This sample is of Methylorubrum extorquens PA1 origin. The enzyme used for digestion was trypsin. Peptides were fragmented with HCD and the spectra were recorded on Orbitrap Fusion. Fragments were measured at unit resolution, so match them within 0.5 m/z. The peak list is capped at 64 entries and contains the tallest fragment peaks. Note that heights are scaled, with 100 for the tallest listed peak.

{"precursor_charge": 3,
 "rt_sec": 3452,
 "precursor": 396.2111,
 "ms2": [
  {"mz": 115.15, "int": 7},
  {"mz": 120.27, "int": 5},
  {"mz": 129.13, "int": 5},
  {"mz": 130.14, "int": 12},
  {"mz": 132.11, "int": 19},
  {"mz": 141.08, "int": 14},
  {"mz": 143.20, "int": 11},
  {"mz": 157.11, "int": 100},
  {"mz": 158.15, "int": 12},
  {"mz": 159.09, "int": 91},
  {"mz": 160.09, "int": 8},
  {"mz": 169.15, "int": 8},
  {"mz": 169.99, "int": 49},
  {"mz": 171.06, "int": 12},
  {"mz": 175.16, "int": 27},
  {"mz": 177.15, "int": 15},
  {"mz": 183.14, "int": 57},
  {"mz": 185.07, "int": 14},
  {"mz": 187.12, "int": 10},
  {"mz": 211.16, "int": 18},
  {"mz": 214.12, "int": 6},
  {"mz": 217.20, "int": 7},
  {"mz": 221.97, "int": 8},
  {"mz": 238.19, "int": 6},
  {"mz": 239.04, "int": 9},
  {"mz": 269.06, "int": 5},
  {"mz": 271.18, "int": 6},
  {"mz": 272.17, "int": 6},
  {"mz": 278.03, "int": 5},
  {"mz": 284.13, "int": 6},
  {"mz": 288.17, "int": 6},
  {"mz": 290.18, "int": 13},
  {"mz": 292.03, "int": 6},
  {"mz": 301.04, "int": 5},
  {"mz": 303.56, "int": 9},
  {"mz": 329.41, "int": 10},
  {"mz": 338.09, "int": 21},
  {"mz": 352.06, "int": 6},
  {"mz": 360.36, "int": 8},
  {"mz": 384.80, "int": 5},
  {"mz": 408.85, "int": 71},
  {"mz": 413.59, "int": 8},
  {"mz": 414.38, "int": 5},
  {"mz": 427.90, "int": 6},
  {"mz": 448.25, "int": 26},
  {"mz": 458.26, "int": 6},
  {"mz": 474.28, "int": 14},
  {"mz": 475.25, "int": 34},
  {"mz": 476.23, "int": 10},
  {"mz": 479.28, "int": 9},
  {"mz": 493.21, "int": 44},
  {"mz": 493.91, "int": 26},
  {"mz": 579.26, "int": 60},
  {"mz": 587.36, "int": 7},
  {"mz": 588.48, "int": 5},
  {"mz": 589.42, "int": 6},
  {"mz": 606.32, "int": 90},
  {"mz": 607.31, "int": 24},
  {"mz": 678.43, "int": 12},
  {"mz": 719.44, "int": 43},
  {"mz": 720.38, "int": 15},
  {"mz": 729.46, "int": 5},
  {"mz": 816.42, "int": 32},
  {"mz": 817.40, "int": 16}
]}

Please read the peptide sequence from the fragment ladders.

The precursor ion (m/z 396.2111, charge 3+) has a neutral mass of 1185.611 Da.

Starting from water plus a proton (19.018), the y series reads from the C-terminus:
y1 175.16: +156.14 = R
y2 338.09: +162.93 = Y
y3 475.25: +137.16 = H
y4 606.32: +131.07 = M
y5 719.44: +113.12 = L/I
y6 816.42: +96.98 = P
Going from the last y ion to the whole peptide (MH+): 370.20 = a stretch of undetermined residues

Partial sequence: (370.20 Da)PLMHYR. Any L could be I.

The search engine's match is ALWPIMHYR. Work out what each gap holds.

370.20: ALW, 370.200 by calculation
The peptide's calculated mass is 1185.612 Da.

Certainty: 99%
Fragment ions:
a2 or y1-H2O	157.11
Imm-W	159.09
y1	175.16
b2	185.07
y3++	238.19
y4++	303.56
y2	338.09
y5++	360.36
y6++	408.85
y3-NH3	458.26
y3	475.25
y3 iso1	476.23
y4	606.32
y4 iso1	607.31
y5	719.44
y5 iso1	720.38
y6	816.42
y6 iso1	817.40